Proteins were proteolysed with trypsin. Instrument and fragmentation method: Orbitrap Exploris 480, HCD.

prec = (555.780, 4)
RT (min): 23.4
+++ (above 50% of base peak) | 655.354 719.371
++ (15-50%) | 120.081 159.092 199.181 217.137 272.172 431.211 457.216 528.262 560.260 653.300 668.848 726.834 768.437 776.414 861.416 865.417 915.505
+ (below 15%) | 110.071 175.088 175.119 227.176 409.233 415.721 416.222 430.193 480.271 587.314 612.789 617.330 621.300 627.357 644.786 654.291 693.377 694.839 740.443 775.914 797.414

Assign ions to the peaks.
110.07 is imm(H) | 120.08 is imm(F) | 159.09 is imm(W) | 175.12 is y1 | 272.17 is y2 | 409.23 is y3 | 431.21 is y7^2 | 457.22 is b4 | 480.27 is y4 | 528.26 is y10-CH4SO^2 | 560.26 is y10^2 | 617.33 is y5 | 621.30 is y11-CH4SO^2 | 627.36 is a6 | 644.79 is y11-NH3^2 | 653.30 is y11^2 | 655.35 is b6 | 694.84 is y12-CH4SO^2 | 726.83 is y12^2 | 740.44 is a7 | 768.44 is b7 | 797.41 is y7-CH4SO | 861.42 is y7 | 915.51 is b8

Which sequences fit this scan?
NRADVVLFWGSNPM[Oxidation]HAHPR - 0.99

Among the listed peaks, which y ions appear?
y1, y2, y3, y4, y5, y7, y10, y11 and y12.

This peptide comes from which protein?
Tungsten-containing formylmethanofuran dehydrogenase 2 subunit B (fwdB, Q6LWL8, Methanococcus maripaludis), residues 143 to 161.

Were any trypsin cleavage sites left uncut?
Missed cleavages: 1; C-terminal to R2.

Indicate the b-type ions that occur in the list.
b4, b6, b7 and b8.